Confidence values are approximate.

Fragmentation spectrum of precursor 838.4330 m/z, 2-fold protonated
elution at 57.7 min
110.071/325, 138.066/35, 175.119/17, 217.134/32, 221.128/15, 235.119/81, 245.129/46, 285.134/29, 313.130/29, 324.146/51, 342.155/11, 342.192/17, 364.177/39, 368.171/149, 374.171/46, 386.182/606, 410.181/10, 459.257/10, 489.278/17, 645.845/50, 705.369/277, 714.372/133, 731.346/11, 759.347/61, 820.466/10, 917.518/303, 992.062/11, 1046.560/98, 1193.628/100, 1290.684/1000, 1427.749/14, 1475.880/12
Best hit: TFHPFEPFAISVQR
Confidence: 99%
Modified residues: none | Elemental formula: C80H114N20O20 | Calculated monoisotopic mass: 1674.8518 Da | Matched intensity: 94% | From protein: DET1 homolog (DET1, Q7L5Y6) | Residues: 521-534 | Precursor neutral mass: 1674.851 Da | Residues whose order the peaks leave open: T1-F2, F8-I10, S11-Q13
Annotated peaks:
  1290.684 y11
  386.182 b3
  110.071 immonium H
  917.518 y8
  705.369 y12-H2O²⁺
  368.171 b3-H2O
  714.372 y12²⁺
  1193.628 y10
  1046.560 y9
  235.119 int(HP)
  759.347 b6
  645.845 y11²⁺
  374.171 int(PFE)
  245.129 int(PF)
  217.134 int(PF-CO)
  285.134 int(FH)
  489.278 y4
  175.119 y1
  221.128 a2
  1427.749 y12
  731.346 a6
  820.466 y7

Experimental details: Biological source: Homo sapiens. The method of fragmentation was HCD.